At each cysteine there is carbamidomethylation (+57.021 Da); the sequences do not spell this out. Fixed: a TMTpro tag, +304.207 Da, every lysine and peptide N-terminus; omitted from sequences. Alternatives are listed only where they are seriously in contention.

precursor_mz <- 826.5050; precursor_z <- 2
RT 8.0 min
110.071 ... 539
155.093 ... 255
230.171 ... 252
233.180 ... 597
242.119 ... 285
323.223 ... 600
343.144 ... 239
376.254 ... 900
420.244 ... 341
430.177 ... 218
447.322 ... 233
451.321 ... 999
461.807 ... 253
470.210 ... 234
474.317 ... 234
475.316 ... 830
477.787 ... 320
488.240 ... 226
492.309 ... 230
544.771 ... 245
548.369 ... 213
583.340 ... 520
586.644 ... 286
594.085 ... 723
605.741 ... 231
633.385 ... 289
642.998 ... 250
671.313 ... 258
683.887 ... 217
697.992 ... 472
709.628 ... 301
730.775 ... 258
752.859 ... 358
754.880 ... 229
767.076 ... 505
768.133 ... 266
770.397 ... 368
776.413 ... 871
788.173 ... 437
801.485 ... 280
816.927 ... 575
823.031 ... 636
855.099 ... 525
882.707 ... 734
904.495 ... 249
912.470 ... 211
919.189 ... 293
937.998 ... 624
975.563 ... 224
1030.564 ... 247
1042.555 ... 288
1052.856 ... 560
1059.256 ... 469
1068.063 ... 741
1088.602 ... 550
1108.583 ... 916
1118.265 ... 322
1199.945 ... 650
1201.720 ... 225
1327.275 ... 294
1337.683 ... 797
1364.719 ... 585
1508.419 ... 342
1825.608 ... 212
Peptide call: AVPMNSALIK (prob. 90%)
Elemental formula: C62[13C]14H132N14[15N]4O19S
Theoretical neutral mass: 1650.9988 Da
Intensity explained: 14%
Bond coverage: 5 of 9
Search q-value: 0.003
Protein match: Piezo-type mechanosensitive ion channel component 1 (PIEZO1, Q92508)
Residues: 1074-1083
Neutral mass: 1650.995 Da
Fragment assignments: 451.32 [y1]; 376.25 [b1]; 475.32 [b2]; 1088.60 [b8]; 904.50 [b6]; 447.32 [a2]

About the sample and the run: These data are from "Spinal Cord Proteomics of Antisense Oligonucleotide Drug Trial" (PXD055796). Species sampled: Homo sapiens. Experimental condition: run type: fraction series; material: spinal cord tissue; extract: high-pH reversed-phase peptide fraction; fraction: 25. Proteins were cut into peptides with trypsin. Measured on Orbitrap Astral (HCD).